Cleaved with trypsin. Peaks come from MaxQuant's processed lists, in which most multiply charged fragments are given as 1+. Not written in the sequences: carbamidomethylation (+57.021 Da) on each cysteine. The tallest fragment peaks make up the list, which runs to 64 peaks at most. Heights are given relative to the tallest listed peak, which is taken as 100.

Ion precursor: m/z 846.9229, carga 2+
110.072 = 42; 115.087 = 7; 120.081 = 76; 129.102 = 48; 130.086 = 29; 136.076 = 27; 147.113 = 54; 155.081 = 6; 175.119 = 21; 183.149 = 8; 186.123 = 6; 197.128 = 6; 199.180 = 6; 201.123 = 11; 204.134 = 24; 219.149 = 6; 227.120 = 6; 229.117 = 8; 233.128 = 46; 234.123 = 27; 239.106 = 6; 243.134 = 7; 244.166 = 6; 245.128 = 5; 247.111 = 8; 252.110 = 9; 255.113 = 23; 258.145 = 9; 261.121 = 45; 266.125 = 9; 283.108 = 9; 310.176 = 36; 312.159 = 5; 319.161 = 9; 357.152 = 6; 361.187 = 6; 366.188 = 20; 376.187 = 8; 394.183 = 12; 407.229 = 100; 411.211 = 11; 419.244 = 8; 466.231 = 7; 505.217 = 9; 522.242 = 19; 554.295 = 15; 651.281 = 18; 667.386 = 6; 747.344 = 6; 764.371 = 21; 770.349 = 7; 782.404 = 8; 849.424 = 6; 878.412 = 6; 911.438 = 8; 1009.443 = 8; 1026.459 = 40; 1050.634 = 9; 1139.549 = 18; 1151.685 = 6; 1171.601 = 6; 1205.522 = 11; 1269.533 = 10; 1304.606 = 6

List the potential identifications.
AANHQELFDLFPYK 0.99

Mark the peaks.
407.229 -> y3 | 120.081 -> imm F | 147.113 -> y1 | 129.102 -> y1-H2O | 233.128 -> internal-PY-CO | 261.121 -> internal-PY | 110.072 -> imm H | 1026.459 -> b9 | 310.176 -> y2 | 130.086 -> y1-NH3 | 136.076 -> imm Y | 764.371 -> b7 | 366.188 -> a4 | 522.242 -> b5 | 1139.549 -> b10 | 651.281 -> b6 | 554.295 -> y4 | 394.183 -> b4 | 201.123 -> internal-DL-CO | 505.217 -> b5-NH3 | 266.125 -> internal-HQ | 252.110 -> internal-NH | 911.438 -> b8 | 1009.443 -> b9-NH3 | 229.117 -> internal-DL | 782.404 -> y6 | 376.187 -> internal-LFD | 115.087 -> a2 | 243.134 -> internal-EL | 1171.601 -> y9 | 667.386 -> y5 | 747.344 -> b7-NH3 | 245.128 -> internal-FP